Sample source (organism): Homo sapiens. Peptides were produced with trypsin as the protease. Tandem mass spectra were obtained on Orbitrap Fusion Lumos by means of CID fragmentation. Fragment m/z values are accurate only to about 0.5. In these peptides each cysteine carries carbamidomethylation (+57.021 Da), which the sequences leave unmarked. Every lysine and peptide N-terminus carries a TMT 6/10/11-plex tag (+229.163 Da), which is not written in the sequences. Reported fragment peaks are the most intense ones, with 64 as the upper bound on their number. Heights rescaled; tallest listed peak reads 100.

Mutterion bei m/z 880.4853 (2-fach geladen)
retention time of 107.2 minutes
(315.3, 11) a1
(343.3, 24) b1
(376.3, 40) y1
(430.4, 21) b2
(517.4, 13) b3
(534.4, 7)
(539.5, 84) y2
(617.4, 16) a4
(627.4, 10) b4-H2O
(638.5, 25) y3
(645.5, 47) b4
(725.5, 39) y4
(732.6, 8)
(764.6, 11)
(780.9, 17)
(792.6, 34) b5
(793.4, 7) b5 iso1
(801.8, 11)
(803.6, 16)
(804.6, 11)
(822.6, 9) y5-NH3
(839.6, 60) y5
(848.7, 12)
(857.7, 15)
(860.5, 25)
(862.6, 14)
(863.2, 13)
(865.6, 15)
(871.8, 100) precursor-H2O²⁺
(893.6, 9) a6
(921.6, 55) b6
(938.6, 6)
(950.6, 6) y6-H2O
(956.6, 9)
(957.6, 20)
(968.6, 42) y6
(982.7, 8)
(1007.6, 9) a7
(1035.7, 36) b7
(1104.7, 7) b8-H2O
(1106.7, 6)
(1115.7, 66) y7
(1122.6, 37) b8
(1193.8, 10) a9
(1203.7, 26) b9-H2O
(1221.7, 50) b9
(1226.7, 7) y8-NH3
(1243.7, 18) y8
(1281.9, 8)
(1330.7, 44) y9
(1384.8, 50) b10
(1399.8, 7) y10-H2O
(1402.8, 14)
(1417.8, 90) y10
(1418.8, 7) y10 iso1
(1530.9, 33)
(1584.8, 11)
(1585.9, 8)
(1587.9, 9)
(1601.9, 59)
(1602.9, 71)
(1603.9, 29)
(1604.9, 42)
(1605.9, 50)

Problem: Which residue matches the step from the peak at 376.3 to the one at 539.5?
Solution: gap=163.2; residue=tyrosine (Y); residue mass=163.1

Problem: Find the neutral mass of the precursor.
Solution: 1758.956 Da; that is (m/z − 1.00728) times 2.

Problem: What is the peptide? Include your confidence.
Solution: LSSQFENSVYK - 0.99

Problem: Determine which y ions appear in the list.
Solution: y1, y2, y3, y4, y5, y6, y7, y8, y9 and y10.

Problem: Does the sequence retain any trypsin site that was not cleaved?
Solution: No site was missed.

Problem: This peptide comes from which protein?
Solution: MORC family CW-type zinc finger protein 3 (MORC3, Q14149), residues 559 to 569.